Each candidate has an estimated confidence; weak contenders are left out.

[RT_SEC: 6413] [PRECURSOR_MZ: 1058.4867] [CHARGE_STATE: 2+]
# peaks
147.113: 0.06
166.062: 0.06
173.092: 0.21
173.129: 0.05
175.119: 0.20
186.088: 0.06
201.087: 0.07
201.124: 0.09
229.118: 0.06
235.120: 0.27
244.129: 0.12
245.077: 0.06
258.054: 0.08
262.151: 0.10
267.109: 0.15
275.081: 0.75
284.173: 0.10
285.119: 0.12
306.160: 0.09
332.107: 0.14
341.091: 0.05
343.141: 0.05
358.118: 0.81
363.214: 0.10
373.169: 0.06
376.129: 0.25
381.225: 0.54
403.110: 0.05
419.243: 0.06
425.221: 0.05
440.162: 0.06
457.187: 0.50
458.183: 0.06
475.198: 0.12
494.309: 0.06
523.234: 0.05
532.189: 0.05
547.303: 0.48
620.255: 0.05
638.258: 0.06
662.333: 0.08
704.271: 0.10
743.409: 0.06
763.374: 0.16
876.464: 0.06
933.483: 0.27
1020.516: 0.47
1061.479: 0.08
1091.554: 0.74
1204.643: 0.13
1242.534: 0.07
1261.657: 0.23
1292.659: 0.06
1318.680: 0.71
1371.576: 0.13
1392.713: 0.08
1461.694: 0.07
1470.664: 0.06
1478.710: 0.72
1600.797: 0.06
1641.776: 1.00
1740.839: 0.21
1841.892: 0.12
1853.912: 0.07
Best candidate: NC(cam)TVYC(cam)GGIASGLTDQLMR (high)
Modified residues: carbamidomethylation on C2 and carbamidomethylation on C6 | Chemical formula: C86H142N26O30S3 | Bond coverage: 17 of 18 | From protein: Nucleolysin TIAR (Tial1, P70318) | Protein positions: 221-239 | Organism: Mus musculus | Residues whose order the peaks leave open: N1-C2
Marked peaks: y1 175.119, y2 306.160, y3 419.243, y4 547.303, y5 662.333, y6 763.374, y7 876.464, y8 933.483, y9 1020.516, y10 1091.554, y11 1204.643, y12 1261.657, y13 1318.680, y14 1478.710, y15 1641.776, y16 1740.839, y17 1841.892, b2 275.081, b3 376.129, b4 475.198, b5 638.258, y14-NH3 1461.694, b2-NH3 258.054, b3-H2O 358.118, b4-H2O 457.187, b5-H2O 620.255, int(TV-CO) 173.129, int(TV) 201.124

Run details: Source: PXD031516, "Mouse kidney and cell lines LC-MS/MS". This sample is of Mus musculus origin. Recorded for this sample: genotype: wild type. Enzymatic digestion was performed using trypsin. Frag. method: HCD.